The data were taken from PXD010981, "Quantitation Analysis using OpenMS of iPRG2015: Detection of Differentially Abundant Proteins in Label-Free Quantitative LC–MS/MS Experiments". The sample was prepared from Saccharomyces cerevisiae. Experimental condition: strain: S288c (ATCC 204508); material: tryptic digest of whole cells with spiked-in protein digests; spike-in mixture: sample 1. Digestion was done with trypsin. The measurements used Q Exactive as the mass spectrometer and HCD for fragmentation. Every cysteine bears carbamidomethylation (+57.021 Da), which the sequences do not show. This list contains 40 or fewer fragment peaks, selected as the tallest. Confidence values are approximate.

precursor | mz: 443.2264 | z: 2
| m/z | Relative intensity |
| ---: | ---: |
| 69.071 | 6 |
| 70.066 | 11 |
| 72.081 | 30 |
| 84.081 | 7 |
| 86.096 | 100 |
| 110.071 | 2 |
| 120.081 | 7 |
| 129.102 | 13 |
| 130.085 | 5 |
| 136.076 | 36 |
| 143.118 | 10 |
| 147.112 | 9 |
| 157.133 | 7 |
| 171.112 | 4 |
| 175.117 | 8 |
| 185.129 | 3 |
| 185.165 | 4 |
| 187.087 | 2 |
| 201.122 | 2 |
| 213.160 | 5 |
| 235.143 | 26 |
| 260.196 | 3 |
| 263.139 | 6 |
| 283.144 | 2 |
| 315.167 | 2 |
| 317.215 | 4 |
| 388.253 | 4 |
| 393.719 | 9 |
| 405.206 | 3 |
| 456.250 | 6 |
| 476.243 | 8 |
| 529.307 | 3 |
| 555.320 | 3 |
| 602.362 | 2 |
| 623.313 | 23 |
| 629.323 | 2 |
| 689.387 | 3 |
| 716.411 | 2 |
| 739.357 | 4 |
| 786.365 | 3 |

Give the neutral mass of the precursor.
884.438 Da. Working: subtract the proton mass 1.00728 from the m/z, then multiply by 2.

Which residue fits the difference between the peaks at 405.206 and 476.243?
Peak-to-peak difference 71.037; matches alanine (A), residue mass 71.037.

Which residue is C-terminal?
R, arginine.

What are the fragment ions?
175.117 [y1 +R], 405.206 [y3 +TE], 476.243 [y4 +A], 623.313 [y5 +F], 786.365 [y6 +Y], 263.139 [b2 +VY], 235.143 [a2], 72.081 [V immonium], 120.081 [F immonium], 136.076 [Y immonium]

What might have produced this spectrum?
VYFATER
Estimated confidence: confident, 99%

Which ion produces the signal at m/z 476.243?
m/z 476.243 = y4; the last 4 residues (ATER), charge 1+.